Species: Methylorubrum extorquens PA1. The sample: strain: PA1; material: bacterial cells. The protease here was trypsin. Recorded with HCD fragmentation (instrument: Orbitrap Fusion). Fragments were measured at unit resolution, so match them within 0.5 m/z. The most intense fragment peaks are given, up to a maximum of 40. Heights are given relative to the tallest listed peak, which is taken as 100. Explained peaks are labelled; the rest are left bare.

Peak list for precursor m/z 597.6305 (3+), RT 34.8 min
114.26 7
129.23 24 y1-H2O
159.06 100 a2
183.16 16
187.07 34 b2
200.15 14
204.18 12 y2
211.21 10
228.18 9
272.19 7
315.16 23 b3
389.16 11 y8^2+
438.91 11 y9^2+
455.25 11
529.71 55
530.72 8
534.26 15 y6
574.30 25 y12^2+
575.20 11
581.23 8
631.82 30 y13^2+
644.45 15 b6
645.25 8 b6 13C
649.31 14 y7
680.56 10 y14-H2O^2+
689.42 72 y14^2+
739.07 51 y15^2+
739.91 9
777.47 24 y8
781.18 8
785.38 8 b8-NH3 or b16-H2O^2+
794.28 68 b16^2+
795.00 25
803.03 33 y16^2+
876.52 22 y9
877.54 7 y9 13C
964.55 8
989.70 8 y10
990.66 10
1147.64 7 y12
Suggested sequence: SVQVDDSAIVKDGSGEGK (confidence 0.99)
Elemental formula: C73H123N21O31; Monoisotopic mass: 1789.8694 Da; Precursor error: +0.2 ppm; Explained intensity: 75%; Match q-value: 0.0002; Protein: Maltokinase (treS, A0A1S1P8L9); Protein positions: 606-623; Taxon: Methylorubrum extorquens; Measured neutral mass: 1789.870 Da; Order not shown by the fragments: S1-V2, S7-A8, G13-E16, G17-K18